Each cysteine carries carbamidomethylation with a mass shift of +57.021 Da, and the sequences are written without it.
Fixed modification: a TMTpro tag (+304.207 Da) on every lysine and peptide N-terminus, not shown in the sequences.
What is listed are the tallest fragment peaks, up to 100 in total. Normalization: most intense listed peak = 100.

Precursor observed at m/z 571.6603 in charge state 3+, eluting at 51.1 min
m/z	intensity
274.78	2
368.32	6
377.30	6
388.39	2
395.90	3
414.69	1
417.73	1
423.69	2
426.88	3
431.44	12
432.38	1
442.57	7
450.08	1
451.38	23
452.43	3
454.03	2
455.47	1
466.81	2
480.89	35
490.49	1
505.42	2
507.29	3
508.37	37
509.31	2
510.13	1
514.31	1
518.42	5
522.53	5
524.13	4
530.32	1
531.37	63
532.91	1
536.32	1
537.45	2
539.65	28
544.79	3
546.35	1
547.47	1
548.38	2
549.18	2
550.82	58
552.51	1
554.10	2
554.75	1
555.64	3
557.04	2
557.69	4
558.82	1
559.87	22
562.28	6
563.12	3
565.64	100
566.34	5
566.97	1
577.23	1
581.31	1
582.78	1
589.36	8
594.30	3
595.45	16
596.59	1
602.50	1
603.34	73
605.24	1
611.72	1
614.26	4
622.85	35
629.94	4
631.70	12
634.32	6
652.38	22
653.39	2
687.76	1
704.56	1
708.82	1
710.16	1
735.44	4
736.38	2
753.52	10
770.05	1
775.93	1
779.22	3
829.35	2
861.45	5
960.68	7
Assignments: 377.30 = y5^2+, 426.88 = y6^2+, 431.44 = b6^2+, 451.38 = y1, 452.43 = y1 isotope, 480.89 = b7^2+, 508.37 = y2, 509.31 = y2 isotope, 531.37 = b8^2+, 550.82 = b9-H2O^2+, 559.87 = b9^2+, 565.64 = precursor-H2O^3+, 595.45 = y3, 596.59 = y3 isotope, 603.34 = b10^2+, 622.85 = b11-H2O^2+, 631.70 = b11^2+, 652.38 = y4, 653.39 = y4 isotope, 735.44 = y5-H2O, 736.38 = y5-H2O isotope, 753.52 = y5, 861.45 = b6, 960.68 = b7
Interpretation: DVAAEAVTGSGK 99%
Mass error: -0.6 ppm; Backbone bonds with an ion: 6 of 11; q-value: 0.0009; Neutral mass: 1711.959 Da

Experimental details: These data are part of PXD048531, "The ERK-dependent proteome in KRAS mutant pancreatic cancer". Sample source (organism): Homo sapiens. The study maps ERK-dependent protein and phosphosite changes in KRAS mutant pancreatic cancer cell lines treated with the selective ERK1/2 inhibitor SCH772984 or DMSO for 1 and 24 h. Each cell line forms one TMTpro 16-plex set (quadruplicates per condition and time), fractionated by high-pH reversed phase and analysed for global proteome and Fe-NTA/TiO2-enriched phosphoproteome. Sample conditions: material: cultured cells; health: pancreatic ductal adenocarcinoma (KRAS mutant); extract: total peptides (global proteome); multiplexed conditions: SCH772984 1 uM vs vehicle (DMSO), 1 h and 24 h; fraction: 16. Digestion protease: trypsin. Acquisition: CID on Orbitrap Fusion Lumos. MS2 resolution: low (0.5 m/z tolerance).